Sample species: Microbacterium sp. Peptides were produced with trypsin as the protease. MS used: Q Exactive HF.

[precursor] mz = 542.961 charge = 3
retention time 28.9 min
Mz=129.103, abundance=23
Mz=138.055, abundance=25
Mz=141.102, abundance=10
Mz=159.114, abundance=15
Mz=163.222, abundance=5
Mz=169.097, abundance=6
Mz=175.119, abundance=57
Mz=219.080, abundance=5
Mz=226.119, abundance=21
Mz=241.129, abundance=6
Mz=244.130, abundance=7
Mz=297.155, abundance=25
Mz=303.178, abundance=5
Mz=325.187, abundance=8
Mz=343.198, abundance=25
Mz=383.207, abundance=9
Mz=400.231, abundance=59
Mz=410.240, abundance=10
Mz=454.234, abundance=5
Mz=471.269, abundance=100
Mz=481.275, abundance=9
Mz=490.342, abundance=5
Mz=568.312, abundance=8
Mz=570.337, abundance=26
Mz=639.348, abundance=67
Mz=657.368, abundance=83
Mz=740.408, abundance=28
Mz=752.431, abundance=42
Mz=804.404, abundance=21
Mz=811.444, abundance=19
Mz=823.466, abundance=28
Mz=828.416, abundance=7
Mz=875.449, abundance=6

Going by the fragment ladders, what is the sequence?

Since the precursor at m/z 542.961 has charge 3+, its neutral mass is 1625.861 Da.

Series: y; read from: C-terminus; start: water plus a proton (19.018):
y1 175.119: +156.101 = R
y2 303.178: +128.059 = Q
y3 400.231: +97.053 = P
y4 471.269: +71.038 = A
y5 570.337: +99.068 = V
y6 657.368: +87.031 = S
y7 804.404: +147.036 = M(+15.99)
y8 875.449: +71.045 = A
Last y -> MH+ (whole peptide): 751.42 = a stretch that the mass alone does not identify

b series, N-terminal residue first, counted from a proton (1.007):
b2 244.130: +243.123 = a gap consistent with D + K, or R + S
b3 343.198: +99.068 = V
b? 568.312: +225.114 = a gap consistent with P + Q
b? 639.348: +71.036 = A
b? 752.431: +113.083 = L/I
b? 823.466: +71.035 = A

Putting the steps together: [243.123 Da]V[225.114 Da]ALAM(ox)SVAPQR. This is not a full sequence. Any L could be I.

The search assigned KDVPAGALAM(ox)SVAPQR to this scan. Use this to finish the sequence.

KD accounts for the 243.123 gap (calc. 243.122).
PAG accounts for the 225.114 gap (calc. 225.111).
Whole peptide: calculated 1625.856 Da, measured 1625.861.

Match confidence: 99%
Fragment ions: 471.269: y4; 657.368: y6; 639.348: b7; 400.231: y3; 175.119: y1; 752.431: b8; 823.466: b9; 740.408: y7-CH4SO; 570.337: y5; 297.155: APQ internal; 343.198: b3; 804.404: y7; 226.119: b2-H2O; 811.444: y8-CH4SO; 141.102: PA-CO internal; 410.240: PAGAL internal; 481.275: PAGALA internal; 383.207: y3-NH3; 568.312: b6; 325.187: b3-H2O; 244.130: b2; 875.449: y8; 169.097: PA internal; 219.080: AM(ox) internal; 303.178: y2